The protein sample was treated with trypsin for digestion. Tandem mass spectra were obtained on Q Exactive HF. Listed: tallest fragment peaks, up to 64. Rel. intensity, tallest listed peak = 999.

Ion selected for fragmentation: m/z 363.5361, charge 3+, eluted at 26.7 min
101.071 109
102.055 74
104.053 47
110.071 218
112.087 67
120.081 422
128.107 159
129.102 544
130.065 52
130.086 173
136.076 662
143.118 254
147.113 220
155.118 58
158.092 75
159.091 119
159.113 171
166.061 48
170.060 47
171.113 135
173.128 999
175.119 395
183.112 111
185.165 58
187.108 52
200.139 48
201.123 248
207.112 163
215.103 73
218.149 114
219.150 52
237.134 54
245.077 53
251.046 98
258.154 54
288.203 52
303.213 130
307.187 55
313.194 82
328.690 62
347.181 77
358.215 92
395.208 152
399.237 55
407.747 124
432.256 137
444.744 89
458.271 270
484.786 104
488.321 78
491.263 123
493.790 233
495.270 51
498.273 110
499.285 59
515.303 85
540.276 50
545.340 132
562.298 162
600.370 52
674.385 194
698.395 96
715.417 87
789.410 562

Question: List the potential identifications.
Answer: VTVN[Deamidated]EIEKR (0.99)

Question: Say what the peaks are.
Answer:
102.055	E immonium
112.087	R-NH3 immonium
158.092	y1-NH3+
173.128	a2+
175.119	y1+
183.112	b2-H2O+
201.123	b2+
303.213	y2+
328.690	y5-H2O++
395.208	y6++
432.256	y3+
444.744	y7++
495.270	y8++
545.340	y4+
674.385	y5+
789.410	y6+